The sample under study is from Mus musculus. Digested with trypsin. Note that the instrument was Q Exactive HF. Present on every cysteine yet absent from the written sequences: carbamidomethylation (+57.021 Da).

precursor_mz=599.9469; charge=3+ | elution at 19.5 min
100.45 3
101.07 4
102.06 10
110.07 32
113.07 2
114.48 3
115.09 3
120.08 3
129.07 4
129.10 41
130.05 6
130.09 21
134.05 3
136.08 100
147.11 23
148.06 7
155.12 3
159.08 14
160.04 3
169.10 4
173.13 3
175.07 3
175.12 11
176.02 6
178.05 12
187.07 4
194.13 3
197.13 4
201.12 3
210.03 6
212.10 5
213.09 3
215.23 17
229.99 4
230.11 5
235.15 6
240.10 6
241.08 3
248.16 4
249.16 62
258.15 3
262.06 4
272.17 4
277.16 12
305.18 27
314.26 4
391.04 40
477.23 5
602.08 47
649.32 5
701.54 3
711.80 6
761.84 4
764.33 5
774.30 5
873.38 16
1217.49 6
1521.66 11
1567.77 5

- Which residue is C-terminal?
  Lysine [K].

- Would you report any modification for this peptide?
  None to report.

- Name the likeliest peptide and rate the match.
  LYVSDREGNDATGDGTK
Estimated probability: 99%

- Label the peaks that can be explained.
  102.06: imm(E) | 129.10: y1-H2O+ | 130.09: y1-NH3+ | 136.08: imm(Y) | 147.11: y1+ | 159.08: int TG | 187.07: int EG | 230.11: y5-H2O++ | 248.16: y2+ | 249.16: a2+ | 277.16: b2+ | 305.18: y3+ | 477.23: y5+ | 649.32: y7+ | 711.80: y14++ | 1521.66: y15+

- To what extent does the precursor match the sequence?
  The theoretical m/z is 599.9465, which gives an error of +0.7 ppm.

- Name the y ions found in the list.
  y1, y2, y3, y5, y7, y14 and y15.